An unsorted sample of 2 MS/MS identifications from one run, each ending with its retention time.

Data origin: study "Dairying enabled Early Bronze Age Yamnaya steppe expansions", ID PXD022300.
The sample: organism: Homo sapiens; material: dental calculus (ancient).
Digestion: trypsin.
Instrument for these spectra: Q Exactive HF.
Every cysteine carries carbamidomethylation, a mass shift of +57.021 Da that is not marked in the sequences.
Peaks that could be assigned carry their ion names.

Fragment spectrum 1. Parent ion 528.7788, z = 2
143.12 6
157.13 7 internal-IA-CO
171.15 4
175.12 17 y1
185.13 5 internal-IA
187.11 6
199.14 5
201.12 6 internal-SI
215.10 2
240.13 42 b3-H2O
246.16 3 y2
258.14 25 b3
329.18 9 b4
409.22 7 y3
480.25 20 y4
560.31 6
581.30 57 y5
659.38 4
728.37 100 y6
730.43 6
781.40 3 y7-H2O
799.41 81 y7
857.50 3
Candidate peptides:
* GSIAFTAYAR (confident)
RT (min): 39.9

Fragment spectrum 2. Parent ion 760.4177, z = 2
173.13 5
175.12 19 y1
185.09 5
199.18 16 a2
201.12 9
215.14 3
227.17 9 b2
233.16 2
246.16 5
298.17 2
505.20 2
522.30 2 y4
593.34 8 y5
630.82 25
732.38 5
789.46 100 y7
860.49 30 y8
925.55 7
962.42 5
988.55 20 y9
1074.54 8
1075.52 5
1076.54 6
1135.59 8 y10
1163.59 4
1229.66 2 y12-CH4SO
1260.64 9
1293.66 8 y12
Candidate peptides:
* LLGTM[Oxidation]QAPVATFVR (confident)
RT (min): 53.0